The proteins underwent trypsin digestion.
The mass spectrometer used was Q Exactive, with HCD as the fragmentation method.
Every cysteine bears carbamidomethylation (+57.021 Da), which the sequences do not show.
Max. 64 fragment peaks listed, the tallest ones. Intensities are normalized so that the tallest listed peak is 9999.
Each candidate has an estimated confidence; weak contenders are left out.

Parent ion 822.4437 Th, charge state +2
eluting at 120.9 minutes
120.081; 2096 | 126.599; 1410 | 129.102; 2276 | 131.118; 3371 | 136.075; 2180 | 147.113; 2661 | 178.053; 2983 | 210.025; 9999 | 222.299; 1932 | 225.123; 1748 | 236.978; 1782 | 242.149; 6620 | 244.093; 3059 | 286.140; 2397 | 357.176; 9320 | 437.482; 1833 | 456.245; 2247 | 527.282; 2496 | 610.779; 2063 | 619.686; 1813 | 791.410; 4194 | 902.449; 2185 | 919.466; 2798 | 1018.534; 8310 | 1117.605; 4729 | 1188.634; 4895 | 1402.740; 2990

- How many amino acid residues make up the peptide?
  Length: 15 residues.

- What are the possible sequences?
  LQDVAVVQSAMQNLK [firm, 99%]

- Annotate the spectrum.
  y(1)	147.11
y(7)	791.41
y(8)	919.47
y(9)	1018.53
y(10)	1117.61
y(11)	1188.63
y(13)	1402.74
b(2)	242.15
b(3)	357.18
b(4)	456.25
b(5)	527.28
y(1)-H2O	129.10
y(8)-NH3	902.45
b(2)-NH3	225.12
int(QD)	244.09
int(DVA)	286.14

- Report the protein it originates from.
  Uncharacterized protein (LtaPh_1812100, A0A640KK55, Leishmania tarentolae), residues 183 to 197.